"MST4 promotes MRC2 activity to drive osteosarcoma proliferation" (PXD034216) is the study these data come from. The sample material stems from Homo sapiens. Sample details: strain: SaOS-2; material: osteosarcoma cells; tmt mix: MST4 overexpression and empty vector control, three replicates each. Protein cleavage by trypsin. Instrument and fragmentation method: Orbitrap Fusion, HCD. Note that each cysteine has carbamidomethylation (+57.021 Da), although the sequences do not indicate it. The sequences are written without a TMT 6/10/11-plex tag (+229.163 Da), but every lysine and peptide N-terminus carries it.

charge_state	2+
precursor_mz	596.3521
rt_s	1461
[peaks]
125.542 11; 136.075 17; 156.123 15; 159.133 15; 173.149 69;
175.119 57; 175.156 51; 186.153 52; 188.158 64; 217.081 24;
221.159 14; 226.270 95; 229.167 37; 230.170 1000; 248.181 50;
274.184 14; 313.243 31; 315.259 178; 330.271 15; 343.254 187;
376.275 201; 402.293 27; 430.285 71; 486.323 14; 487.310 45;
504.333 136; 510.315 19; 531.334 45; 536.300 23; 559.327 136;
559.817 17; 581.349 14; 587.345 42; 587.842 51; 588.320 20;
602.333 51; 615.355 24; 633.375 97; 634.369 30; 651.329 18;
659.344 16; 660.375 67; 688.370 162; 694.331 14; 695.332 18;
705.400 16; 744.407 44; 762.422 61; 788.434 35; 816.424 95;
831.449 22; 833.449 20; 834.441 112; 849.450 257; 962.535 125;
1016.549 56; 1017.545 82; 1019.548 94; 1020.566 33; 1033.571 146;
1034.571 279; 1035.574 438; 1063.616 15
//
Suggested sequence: LSEEGAK (fair)
Fragment annotation:
intact tag: 230.17
y6: 849.45
y1: 376.28
b1: 343.25
a1: 315.26
b4: 688.37
y3: 504.33
b3: 559.33
y4: 633.38
b6: 816.42
b2: 430.29
a4: 660.38
y5: 762.42
prec-NH3^2: 587.84
y3-NH3: 487.31
a3: 531.33
y5-H2O: 744.41
prec-H2O^2: 587.35
a6: 788.43
a2: 402.29
y3-H2O: 486.32